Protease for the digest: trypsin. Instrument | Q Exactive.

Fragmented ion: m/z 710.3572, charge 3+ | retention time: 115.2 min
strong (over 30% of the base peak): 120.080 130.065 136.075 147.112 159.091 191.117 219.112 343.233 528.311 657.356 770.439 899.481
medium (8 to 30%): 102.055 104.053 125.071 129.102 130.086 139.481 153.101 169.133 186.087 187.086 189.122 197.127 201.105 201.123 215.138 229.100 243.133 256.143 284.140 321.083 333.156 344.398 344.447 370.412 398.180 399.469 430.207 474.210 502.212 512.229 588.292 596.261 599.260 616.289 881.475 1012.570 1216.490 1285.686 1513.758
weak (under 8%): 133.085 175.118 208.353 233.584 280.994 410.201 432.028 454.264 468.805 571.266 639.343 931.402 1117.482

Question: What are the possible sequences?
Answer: AFNPWPMSWLEIEGQPVK
Match probability: 99%
Competing matches: none found

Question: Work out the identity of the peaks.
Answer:
147.112,y1
343.233,y3
528.311,y5
657.356,y6
770.439,y7
899.481,y8
1012.570,y9
1285.686,y11
1513.758,y13
219.112,b2
333.156,b3
430.207,b4
616.289,b5
931.402,b8
1117.482,b9
129.102,y1-18
130.086,y1-17
454.264,y4-17
256.143,y5-17^2+
639.343,y6-18
881.475,y8-18
201.105,b2-18
599.260,b5-17
191.117,a2
588.292,a5
169.133,PV-28 internal
186.087,GQ internal
197.127,PV internal
215.138,LE-28 internal
229.100,PM internal
243.133,LE internal
284.140,PW internal
398.180,NPW internal
502.212,WPMS internal
512.229,PWPM internal
102.055,immonium E
104.053,immonium M
120.080,immonium F
159.091,immonium W